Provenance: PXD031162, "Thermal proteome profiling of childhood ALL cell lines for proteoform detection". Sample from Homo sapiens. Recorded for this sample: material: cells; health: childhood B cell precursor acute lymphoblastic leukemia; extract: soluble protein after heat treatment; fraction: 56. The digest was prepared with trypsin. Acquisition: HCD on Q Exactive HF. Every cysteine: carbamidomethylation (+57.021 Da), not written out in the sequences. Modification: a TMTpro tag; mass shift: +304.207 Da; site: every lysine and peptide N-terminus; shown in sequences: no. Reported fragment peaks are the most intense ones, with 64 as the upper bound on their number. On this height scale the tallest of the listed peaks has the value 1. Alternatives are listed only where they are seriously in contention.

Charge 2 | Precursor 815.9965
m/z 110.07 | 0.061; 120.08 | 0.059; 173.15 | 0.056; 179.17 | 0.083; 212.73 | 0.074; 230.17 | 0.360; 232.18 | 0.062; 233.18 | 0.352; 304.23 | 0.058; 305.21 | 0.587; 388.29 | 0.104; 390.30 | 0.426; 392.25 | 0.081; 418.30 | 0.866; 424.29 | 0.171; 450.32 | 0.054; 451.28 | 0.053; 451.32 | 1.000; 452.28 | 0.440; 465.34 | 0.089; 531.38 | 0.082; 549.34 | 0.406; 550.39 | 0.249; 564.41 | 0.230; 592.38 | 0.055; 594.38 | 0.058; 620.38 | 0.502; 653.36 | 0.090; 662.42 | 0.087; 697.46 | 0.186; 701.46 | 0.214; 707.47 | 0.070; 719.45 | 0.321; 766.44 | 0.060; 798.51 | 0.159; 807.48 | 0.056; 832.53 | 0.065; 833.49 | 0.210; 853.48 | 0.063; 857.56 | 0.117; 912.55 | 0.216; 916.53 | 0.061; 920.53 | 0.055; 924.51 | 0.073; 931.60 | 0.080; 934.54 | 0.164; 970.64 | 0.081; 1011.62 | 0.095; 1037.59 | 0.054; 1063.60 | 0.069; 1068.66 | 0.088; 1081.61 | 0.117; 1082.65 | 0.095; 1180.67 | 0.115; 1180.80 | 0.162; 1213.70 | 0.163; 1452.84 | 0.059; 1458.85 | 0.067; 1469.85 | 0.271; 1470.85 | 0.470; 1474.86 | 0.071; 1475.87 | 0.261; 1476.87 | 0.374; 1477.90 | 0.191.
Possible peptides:
1. LLCQTFIK | 0.80
Measured neutral mass: 1629.978 Da
Fragment assignments: 120.08: imm F; 305.21: cleaved tag; 390.30: a1; 418.30: b1; 451.32: y1; 531.38: b2; 564.41: y2; 807.48: precursor-NH3^2; 920.53: b5; 1180.67: b7; 1213.70: y7
Likely co-fragmented peptide: FPILGVHLK, 2+, precursor 816.53. Ions: 549.34: b2; 662.42: b3; 701.46: y3; 832.53: b5; 857.56: y5; 931.60: b6; 970.64: y6